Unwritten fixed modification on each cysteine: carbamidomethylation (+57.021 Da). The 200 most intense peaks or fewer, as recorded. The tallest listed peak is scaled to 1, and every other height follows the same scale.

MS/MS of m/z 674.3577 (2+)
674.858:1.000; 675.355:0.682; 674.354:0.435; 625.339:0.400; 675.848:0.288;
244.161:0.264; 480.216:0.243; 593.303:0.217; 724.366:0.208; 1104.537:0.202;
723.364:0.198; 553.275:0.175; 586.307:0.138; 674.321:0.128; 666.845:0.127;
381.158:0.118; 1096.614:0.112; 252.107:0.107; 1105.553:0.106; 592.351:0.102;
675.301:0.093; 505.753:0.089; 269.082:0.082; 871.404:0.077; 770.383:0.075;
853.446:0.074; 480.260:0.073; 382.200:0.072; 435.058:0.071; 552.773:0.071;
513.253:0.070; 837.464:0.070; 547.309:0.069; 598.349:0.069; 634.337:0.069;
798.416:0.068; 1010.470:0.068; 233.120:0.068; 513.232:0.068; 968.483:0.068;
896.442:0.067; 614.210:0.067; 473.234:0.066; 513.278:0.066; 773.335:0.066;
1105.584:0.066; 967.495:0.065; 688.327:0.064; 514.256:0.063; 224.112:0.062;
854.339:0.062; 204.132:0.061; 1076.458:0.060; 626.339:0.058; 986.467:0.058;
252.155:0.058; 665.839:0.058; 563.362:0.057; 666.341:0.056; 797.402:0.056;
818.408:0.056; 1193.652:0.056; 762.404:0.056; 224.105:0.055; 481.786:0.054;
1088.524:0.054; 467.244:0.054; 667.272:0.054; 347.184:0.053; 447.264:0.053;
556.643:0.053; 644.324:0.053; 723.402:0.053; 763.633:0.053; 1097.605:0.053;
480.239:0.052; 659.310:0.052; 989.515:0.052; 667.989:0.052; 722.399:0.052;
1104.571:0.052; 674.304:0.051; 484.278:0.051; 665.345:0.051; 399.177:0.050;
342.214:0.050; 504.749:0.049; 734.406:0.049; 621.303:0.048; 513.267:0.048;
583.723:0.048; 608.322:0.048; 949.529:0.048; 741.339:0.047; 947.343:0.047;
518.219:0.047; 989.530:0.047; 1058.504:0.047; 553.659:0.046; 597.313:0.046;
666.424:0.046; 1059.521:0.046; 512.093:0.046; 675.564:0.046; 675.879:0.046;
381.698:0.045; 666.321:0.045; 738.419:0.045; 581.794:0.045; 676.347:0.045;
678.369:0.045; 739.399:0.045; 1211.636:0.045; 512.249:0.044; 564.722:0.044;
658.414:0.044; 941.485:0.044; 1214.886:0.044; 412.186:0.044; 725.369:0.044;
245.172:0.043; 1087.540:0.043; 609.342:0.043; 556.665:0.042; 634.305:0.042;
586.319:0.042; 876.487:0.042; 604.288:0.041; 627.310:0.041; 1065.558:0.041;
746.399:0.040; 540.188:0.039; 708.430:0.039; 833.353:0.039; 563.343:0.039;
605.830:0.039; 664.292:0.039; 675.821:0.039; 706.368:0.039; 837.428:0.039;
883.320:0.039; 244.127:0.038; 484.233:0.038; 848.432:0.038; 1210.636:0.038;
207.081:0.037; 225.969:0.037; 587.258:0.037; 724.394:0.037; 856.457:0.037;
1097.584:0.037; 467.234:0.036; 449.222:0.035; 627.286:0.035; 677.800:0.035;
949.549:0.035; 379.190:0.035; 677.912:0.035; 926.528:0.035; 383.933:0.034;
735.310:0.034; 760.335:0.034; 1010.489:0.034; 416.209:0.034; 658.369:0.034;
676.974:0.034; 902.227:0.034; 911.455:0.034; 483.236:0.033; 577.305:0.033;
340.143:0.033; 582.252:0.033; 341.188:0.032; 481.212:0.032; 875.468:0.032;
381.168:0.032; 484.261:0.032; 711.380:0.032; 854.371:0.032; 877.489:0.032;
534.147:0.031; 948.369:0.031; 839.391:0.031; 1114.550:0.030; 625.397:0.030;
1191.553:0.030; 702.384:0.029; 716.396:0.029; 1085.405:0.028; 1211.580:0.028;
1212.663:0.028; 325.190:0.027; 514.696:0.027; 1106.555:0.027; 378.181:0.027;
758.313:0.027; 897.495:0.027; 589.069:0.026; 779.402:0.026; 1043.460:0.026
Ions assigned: y(2) +PK 244.161, y(4) +ND 473.234, y(5) +L 586.319, y(6) +H 723.364, y(8) +II 949.529, y(9) +F 1096.614, y(10) +N 1210.636, y(10)++ 605.830, b(2) +HN 252.107, b(3) +F 399.177, b(5) +II 625.339, b(6) +H 762.404, b(6)++ 381.698, b(8) +LN 989.530, b(9) +D 1104.571, b(9)++ 552.773, y(10)-NH3 1193.652, y(10)-NH3++ 597.313, b(3)-H2O 381.168, b(5)-NH3 608.322, b(9)-NH3 1087.540, a(2) 224.112, a(6) 734.406, precursor-H2O++ 665.345, precursor-NH3++ 665.839, int HLND 480.216, b(5) M+1 626.339, precursor-NH3++ M+1 666.341, b(9) M+1 1105.584, y(10) M+1 1211.636
Suggested sequence: HNFIIHLNDPK
Confidence: confident, 99%
Modified residues: none | Theoretical neutral mass: 1346.7095 Da | Error: -6.4 ppm | Explained intensity: 19% | Bonds covered: 8 of 10 | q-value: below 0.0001 | Precursor neutral mass: 1346.701 Da | Residues whose order the peaks leave open: P10-K11

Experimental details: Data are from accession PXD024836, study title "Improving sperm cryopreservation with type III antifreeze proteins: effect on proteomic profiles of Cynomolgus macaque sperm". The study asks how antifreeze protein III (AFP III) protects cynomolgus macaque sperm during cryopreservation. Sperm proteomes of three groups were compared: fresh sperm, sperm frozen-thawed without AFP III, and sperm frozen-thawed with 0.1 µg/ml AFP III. Recorded for this sample: organism: Macaca fascicularis; material: sperm. Peptides were generated by digestion with trypsin. The experiment used timsTOF Pro as its mass spectrometer.